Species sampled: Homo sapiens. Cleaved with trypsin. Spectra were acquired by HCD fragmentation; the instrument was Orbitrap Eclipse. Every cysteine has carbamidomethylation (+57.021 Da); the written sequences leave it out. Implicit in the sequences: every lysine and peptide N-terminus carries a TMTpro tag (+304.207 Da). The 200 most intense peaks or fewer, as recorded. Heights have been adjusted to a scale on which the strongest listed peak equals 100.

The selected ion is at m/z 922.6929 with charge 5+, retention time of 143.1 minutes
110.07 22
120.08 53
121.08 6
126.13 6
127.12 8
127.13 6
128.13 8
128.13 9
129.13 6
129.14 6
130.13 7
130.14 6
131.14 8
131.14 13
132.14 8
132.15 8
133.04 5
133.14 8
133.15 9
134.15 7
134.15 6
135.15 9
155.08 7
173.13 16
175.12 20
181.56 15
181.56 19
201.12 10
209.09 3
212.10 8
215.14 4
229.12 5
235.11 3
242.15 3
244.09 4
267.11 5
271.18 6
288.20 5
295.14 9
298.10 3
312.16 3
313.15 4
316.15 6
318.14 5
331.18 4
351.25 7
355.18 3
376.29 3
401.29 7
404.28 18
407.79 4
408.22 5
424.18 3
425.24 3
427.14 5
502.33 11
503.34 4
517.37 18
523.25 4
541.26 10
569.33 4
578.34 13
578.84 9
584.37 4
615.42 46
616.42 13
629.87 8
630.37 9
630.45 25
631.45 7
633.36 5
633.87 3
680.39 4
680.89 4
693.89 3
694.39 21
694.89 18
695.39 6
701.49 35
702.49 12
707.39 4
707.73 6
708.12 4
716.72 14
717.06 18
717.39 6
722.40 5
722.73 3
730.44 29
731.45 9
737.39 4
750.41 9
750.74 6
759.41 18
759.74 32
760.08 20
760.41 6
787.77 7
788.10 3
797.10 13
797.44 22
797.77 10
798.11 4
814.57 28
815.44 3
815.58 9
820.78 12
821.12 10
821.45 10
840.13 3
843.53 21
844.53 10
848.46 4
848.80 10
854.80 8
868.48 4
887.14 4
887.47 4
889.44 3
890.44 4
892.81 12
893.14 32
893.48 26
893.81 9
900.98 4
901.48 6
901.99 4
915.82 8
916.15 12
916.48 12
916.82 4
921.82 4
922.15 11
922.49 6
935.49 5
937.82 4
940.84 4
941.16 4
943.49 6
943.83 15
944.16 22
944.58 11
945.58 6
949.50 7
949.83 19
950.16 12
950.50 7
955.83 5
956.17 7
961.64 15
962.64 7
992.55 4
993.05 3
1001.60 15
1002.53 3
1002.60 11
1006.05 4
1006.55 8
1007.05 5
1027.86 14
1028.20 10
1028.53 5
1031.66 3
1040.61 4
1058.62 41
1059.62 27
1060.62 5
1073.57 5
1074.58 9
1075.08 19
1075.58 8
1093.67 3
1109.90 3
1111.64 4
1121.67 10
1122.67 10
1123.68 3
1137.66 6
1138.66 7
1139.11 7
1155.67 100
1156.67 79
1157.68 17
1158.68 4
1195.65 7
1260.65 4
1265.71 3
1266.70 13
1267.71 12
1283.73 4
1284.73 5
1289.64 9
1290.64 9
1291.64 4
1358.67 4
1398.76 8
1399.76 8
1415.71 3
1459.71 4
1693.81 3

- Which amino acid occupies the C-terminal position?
  Arginine, R.

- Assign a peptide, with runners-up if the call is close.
  VLLALFCHEPCRPLHQLATDSTFSLDQPGGTLDLTLIR, probability 99%

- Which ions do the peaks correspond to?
  110.07 [immonium H], 120.08 [immonium F], 121.08 [immonium F M+1], 126.13 [reporter], 127.12 [reporter], 127.13 [reporter], 128.13 [reporter], 128.13 [reporter], 129.13 [reporter], 129.14 [reporter], 130.13 [reporter], 130.14 [reporter], 131.14 [reporter], 131.14 [reporter], 132.14 [reporter], 132.15 [reporter], 133.04 [immonium C(cam)], 133.14 [reporter], 133.15 [reporter], 134.15 [reporter], 134.15 [reporter], 135.15 [reporter], 155.08 [internal PG], 173.13 [internal SL-CO], 175.12 [y1], 201.12 [internal SL], 212.10 [internal PGG], 215.14 [internal TL], 229.12 [internal LD], 235.11 [internal FS], 242.15 [internal QL], 244.09 [internal DQ], 267.11 [internal HE], 271.18 [y2-NH3], 288.20 [y2], 298.10 [internal CH], 313.15 [internal PGGT], 316.15 [internal SLD], 376.29 [a1], 401.29 [y3], 404.28 [b1], 427.14 [internal CHE], 502.33 [y4], 503.34 [y4 M+1], 517.37 [b2], 541.26 [internal PGGTLD], 569.33 [y11-H2O^2], 578.34 [y11^2], 578.84 [y11^2 M+1], 615.42 [y5], 616.42 [y5 M+1], 629.87 [b8^2], 630.37 [b8^2 M+1], 630.45 [b3], 631.45 [b3 M+1], 633.36 [y12-H2O^2], 633.87 [y12-H2O^2 M+1], 694.39 [b9^2], 694.89 [b9^2 M+1], 695.39 [b9^2 M+2], 701.49 [b4], 702.49 [b4 M+1], 716.72 [b15^3], 717.06 [b15^3 M+1], 717.39 [b15^3 M+2], 730.44 [y6], 731.45 [y6 M+1], 759.41 [b16^3], 759.74 [b16^3 M+1], 760.08 [b16^3 M+2], 760.41 [b16^3 M+3], 797.10 [b17^3], 797.44 [b17^3 M+1], 797.77 [b17^3 M+2], 798.11 [b17^3 M+3], 814.57 [b5], 815.58 [b5 M+1], 820.78 [b18^3], 821.12 [b18^3 M+1], 821.45 [b18^3 M+2], 843.53 [y7], 844.53 [y7 M+1], 892.81 [b20^3], 893.14 [b20^3 M+1], 893.48 [b20^3 M+2], 893.81 [b20^3 M+3], 900.98 [b12^2], 901.48 [b12^2 M+1], 901.99 [b12^2 M+2], 944.58 [y8], 945.58 [y8 M+1], 949.50 [b13^2], 961.64 [b6], 962.64 [b6 M+1], 1001.60 [y9], 1002.60 [y9 M+1], 1006.05 [b14^2], 1006.55 [b14^2 M+1], 1007.05 [b14^2 M+2], 1040.61 [y10-H2O], 1058.62 [y10], 1059.62 [y10 M+1], 1060.62 [y10 M+2], 1074.58 [b15^2], 1075.08 [b15^2 M+1], 1075.58 [b15^2 M+2], 1093.67 [a7], 1121.67 [b7], 1122.67 [b7 M+1], 1123.68 [b7 M+2], 1137.66 [y11-H2O], 1138.66 [y11-H2O M+1], 1155.67 [y11], 1156.67 [y11 M+1], 1157.68 [y11 M+2], 1158.68 [y11 M+3], 1265.71 [y12-H2O], 1266.70 [y12-NH3], 1267.71 [y12-NH3 M+1], 1283.73 [y12], 1284.73 [y12 M+1], 1398.76 [y13], 1399.76 [y13 M+1]

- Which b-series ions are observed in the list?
  b1, b2, b3, b4, b5, b6, b7, b8, b9, b12, b13, b14, b15, b16, b17, b18 and b20.

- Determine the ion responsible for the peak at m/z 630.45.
  The ion b3 gives the peak at m/z 630.45; it corresponds to the first 3 residues (VLL), charge 1+.

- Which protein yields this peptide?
  Transcription intermediary factor 1-beta (TRIM28, Q13263), residues 707 to 744.